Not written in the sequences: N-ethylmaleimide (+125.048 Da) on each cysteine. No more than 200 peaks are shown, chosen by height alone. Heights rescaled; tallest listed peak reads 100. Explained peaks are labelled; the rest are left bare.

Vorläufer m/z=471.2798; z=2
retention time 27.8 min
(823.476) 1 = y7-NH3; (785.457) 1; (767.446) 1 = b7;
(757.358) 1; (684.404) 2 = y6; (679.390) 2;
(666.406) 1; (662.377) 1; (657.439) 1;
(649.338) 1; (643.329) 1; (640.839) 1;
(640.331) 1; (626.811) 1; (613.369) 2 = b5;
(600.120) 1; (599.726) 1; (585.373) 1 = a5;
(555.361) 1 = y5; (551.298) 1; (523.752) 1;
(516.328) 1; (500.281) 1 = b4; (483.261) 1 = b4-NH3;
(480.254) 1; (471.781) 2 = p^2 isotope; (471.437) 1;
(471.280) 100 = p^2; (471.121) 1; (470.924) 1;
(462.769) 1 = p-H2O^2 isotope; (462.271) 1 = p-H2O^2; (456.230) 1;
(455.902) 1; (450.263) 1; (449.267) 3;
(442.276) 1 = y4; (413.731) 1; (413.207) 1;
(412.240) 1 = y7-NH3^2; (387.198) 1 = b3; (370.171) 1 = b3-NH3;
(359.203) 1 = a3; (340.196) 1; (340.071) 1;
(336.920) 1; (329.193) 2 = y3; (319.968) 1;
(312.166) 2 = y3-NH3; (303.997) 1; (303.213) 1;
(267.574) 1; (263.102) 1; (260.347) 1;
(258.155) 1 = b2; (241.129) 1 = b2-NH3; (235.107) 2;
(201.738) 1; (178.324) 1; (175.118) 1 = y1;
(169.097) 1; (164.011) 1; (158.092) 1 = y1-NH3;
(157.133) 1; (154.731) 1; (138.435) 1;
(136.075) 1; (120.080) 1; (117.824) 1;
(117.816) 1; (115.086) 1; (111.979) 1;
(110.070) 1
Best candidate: TRELLPGR [almost certain]
Formula: C40H72N14O12
Calculated monoisotopic mass: 940.5454 Da
Mass error: -0.4 ppm
Backbone bonds with an ion: 5 of 7
Observed mass: 940.545 Da

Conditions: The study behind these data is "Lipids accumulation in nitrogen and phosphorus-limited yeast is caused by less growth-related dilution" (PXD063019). Organisms in this study: Yarrowia lipolytica and Rhodotorula toruloides. Experimental condition: strain: IFO0880; material: cells; method: label-free data-dependent acquisition, Orbitrap Fusion Lumos. The proteins underwent trypsin digestion. Dissociation method: HCD.